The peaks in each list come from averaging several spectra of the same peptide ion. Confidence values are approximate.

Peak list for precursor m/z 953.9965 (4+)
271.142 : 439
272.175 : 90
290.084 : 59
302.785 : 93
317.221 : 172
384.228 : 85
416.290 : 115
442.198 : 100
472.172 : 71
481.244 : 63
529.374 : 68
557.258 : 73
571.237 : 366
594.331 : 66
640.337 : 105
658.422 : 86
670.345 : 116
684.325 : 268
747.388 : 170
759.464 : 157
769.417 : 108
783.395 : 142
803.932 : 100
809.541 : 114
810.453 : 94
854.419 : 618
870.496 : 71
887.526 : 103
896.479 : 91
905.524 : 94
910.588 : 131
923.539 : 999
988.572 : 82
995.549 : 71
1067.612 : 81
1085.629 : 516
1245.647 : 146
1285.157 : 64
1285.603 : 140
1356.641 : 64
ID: GNVINLSLGFSHPVDHQLPAGITAEC(cam)PTQTEIVLKG, probability 0.90
Chemical formula: C168H270N46O53S
Theoretical neutral mass: 3811.9567 Da
Intensity explained: 35%
Bonds covered: 10 of 35
From protein: Large ribosomal subunit protein uL6 (rplF, P0AG55)
Position in protein: 100-135
Protein's organism: Escherichia coli
Order not fixed by the main ion series: G1-V3, N5-C26, L34-G36
Fragment ions:
271.142 : 439 (b3)
272.175 : 90 (n/a)
290.084 : 59 (n/a)
302.785 : 93 (n/a)
317.221 : 172 (y3)
384.228 : 85 (b4)
416.290 : 115 (y4)
442.198 : 100 (n/a)
472.172 : 71 (n/a)
481.244 : 63 (b5-NH3)
529.374 : 68 (y5)
557.258 : 73 (internal PTQTE)
571.237 : 366 (n/a)
594.331 : 66 (b6-NH3)
640.337 : 105 (n/a)
658.422 : 86 (y6)
670.345 : 116 (internal PTQTEI)
684.325 : 268 (n/a)
747.388 : 170 (n/a)
759.464 : 157 (y7)
769.417 : 108 (n/a)
783.395 : 142 (n/a)
803.932 : 100 (n/a)
809.541 : 114 (n/a)
810.453 : 94 (n/a)
854.419 : 618 (n/a)
870.496 : 71 (y8-NH3)
887.526 : 103 (y8)
896.479 : 91 (n/a)
905.524 : 94 (n/a)
910.588 : 131 (n/a)
923.539 : 999 (n/a)
988.572 : 82 (y9)
995.549 : 71 (n/a)
1067.612 : 81 (y10-H2O)
1085.629 : 516 (y10)
1245.647 : 146 (n/a)
1285.157 : 64 (n/a)
1285.603 : 140 (n/a)
1356.641 : 64 (n/a)

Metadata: The origin of the sample is Escherichia coli. Acquired with HCD fragmentation.